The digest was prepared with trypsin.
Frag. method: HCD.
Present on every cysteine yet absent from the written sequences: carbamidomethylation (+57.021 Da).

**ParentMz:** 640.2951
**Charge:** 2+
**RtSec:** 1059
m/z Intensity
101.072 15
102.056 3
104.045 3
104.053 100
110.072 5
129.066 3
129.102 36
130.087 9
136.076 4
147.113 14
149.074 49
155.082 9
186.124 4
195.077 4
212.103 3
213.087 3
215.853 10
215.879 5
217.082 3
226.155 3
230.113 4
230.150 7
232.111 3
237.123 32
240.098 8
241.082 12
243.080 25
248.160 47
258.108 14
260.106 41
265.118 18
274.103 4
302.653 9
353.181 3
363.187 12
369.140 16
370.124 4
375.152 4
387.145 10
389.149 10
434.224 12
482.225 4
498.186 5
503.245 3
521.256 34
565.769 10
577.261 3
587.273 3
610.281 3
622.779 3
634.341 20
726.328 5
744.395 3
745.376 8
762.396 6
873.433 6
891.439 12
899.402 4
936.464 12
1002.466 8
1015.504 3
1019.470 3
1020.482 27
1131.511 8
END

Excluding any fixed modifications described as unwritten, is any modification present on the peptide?
Nope.

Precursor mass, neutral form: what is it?
Result 1278.576 Da; calc: (m/z − 1.00728) × 2.

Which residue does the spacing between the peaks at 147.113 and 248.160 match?
A residue mass of 101.048, that of threonine (T), matches the observed gap of 101.047.

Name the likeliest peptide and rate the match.
MQEEQLSADTK
Match probability: 99%

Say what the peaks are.
147.113: y1
248.160: y2
363.187: y3
434.224: y4
521.256: y5
634.341: y6
762.396: y7
891.439: y8
1020.482: y9
260.106: b2
389.149: b3
129.102: y1-H2O
130.087: y1-NH3
230.150: y2-H2O
503.245: y5-H2O
744.395: y7-H2O
745.376: y7-NH3
873.433: y8-H2O
1002.466: y9-H2O
1131.511: y10-NH3
565.769: y10-H2O²⁺
243.080: b2-NH3
232.111: a2
217.082: int DT
230.113: int QE-CO
240.098: int QE-H2O
258.108: int QE
274.103: int SAD
375.152: int SADT
101.072: imm. Q
102.056: imm. E
104.053: imm. M

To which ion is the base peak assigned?
The ion imm. M accounts for m/z 104.053: the immonium ion of methionine.

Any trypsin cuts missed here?
Count: 0.

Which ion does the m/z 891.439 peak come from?
m/z 891.439 corresponds to y8, i.e. the last 8 residues (EQLSADTK), charge 1+.

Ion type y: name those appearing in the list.
y1, y2, y3, y4, y5, y6, y7, y8 and y9.